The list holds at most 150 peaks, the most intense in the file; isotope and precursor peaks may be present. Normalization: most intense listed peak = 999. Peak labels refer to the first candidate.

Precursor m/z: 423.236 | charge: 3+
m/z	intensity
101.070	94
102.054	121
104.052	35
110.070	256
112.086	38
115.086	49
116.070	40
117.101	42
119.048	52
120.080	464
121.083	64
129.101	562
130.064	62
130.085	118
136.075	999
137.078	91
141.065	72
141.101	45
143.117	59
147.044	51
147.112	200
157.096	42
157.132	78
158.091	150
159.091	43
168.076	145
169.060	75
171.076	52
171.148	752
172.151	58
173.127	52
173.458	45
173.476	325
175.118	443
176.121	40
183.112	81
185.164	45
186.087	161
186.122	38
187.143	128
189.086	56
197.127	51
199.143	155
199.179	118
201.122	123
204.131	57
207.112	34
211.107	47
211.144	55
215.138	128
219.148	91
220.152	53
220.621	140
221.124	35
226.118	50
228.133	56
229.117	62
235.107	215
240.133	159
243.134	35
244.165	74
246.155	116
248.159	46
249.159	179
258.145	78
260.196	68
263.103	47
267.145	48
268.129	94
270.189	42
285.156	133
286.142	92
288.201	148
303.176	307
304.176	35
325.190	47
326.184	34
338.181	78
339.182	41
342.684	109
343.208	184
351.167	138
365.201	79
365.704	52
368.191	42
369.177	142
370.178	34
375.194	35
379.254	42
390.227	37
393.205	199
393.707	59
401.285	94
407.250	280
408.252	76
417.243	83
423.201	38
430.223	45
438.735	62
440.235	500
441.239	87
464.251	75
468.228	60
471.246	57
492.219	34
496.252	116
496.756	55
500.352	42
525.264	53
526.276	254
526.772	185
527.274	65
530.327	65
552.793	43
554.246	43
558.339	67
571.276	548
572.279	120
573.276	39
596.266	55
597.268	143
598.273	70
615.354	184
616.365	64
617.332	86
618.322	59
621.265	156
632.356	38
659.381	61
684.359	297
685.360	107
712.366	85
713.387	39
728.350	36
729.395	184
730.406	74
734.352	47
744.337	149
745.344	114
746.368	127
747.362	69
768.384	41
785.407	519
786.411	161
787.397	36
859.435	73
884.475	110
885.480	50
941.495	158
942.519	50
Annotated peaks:
175.118  y1 +R
246.155  y2 +A
303.176  y3 +G
440.235  y4 +H
220.621  y4²⁺
571.276  y5 +M
286.142  y5²⁺
684.359  y6 +L
342.684  y6²⁺
785.407  y7 +T
393.205  y7²⁺
884.475  y8 +V
941.495  y9 +G
471.246  y9²⁺
199.143  b2 +VV
158.091  y1-NH3
554.246  y5-NH3
768.384  y7-NH3
526.276  y10-H2O²⁺
171.148  a2
240.133  internal GVT-H2O
258.145  internal GVT
285.156  internal VQG
101.070  imm(Q)
104.052  imm(M)
110.070  imm(H)
112.086  imm(R-NH3)
172.151  a2 isotope
176.121  y1 isotope
221.124  y4²⁺ isotope
304.176  y3 isotope
393.707  y7²⁺ isotope
441.239  y4 isotope
572.279  y5 isotope
685.360  y6 isotope
786.411  y7 isotope
885.480  y8 isotope
Suggested sequence: VVQGVTLMHGAR
Match confidence: 0.99
Modified residues: none
Elemental formula: C54H94N18O15S
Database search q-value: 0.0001
Residues whose order the peaks leave open: none

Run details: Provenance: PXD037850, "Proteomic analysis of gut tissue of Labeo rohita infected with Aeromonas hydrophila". The sample was prepared from Labeo rohita. Sample details: material: intestine tissue; treatment: vehicle (PBS injection); time: 48 hours post infection. The digest was prepared with trypsin. Fragmentation was carried out by HCD, with Orbitrap Fusion as the instrument.